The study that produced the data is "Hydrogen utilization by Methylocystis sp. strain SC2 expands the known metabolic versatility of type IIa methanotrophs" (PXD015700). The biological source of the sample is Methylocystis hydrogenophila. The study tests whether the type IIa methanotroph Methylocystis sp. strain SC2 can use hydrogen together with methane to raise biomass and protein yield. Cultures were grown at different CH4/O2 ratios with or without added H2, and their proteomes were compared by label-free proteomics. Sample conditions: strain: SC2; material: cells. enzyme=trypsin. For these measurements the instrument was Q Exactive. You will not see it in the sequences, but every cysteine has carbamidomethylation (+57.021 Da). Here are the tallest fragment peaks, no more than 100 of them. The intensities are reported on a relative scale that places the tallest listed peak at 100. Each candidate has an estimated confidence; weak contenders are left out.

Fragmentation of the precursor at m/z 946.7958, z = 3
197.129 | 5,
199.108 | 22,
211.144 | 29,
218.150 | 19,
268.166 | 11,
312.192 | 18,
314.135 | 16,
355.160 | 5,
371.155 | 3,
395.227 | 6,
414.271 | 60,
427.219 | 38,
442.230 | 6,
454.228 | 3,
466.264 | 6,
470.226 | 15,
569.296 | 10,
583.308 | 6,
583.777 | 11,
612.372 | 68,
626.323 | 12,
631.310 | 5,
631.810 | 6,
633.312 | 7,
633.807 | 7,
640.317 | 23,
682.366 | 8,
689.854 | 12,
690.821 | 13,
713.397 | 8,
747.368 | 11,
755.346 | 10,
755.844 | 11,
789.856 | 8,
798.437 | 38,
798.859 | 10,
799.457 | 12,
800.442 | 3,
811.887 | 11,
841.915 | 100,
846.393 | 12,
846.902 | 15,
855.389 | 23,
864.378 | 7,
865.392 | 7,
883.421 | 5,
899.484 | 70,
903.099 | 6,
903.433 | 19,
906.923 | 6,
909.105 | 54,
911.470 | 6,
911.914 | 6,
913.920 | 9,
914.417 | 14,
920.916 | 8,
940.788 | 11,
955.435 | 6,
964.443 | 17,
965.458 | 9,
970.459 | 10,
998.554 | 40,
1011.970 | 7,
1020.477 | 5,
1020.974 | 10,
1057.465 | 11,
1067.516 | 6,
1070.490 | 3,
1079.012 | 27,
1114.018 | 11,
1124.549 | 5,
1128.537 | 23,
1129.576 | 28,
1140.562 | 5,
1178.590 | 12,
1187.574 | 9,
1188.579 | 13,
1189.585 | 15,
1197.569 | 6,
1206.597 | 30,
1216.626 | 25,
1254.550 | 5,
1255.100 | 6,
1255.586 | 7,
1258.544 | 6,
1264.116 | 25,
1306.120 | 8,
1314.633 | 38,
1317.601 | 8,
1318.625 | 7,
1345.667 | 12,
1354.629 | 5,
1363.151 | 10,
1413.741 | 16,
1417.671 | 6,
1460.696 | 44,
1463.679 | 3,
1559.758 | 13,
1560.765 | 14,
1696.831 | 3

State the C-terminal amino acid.
K, that is, lysine.

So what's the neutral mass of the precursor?
Result 2837.366 Da; calc: (m/z − 1.00728) × 3.

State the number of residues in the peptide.
Number of residues: 28.

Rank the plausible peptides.
IPTDGVVTQGSSHVDESMVTGEPTPVAK (99%)

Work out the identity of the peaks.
[(899.484, "y9"), (612.372, "y6"), (414.271, "y4"), (909.105, "y27+++"), (1460.696, "y14"), (998.554, "y10"), (798.437, "y8"), (427.219, "b4"), (1314.633, "y26++"), (1206.597, "y24++"), (211.144, "b2"), (1079.012, "y21++"), (1216.626, "y12"), (1264.116, "y25++"), (640.317, "b13++"), (1128.537, "y22++"), (199.108, "int(PT)"), (218.150, "y2"), (312.192, "b3"), (314.135, "int(PTD)"), (470.226, "int(PTDGV)"), (846.902, "b17-H2O++ isotope"), (1560.765, "y15 isotope"), (1559.758, "y15"), (1345.667, "y13"), (689.854, "b14++"), (846.393, "b17-H2O++"), (747.368, "b15++"), (268.166, "int(PVA)"), (1114.018, "b22++"), (940.788, "prec-H2O+++"), (811.887, "b16++"), (569.296, "int(PTDGVV)"), (1363.151, "y27++"), (1020.974, "b20++"), (970.459, "b19++"), (1306.120, "y26-NH3++"), (920.916, "b18++"), (1011.970, "b20-H2O++"), (1255.586, "y25-NH3++"), (911.914, "b18-H2O++"), (583.308, "b6"), (631.810, "b13-NH3++"), (1255.100, "y25-H2O++"), (395.227, "int(PTPV)"), (1197.569, "y24-H2O++"), (466.264, "int(PTPVA)"), (1124.549, "b12-H2O"), (631.310, "b13-H2O++"), (883.421, "y17-H2O++"), (1354.629, "y27-NH3++"), (197.129, "int(PV)"), (1070.490, "y21-NH3++"), (1696.831, "y16"), (371.155, "int(PTDG)")]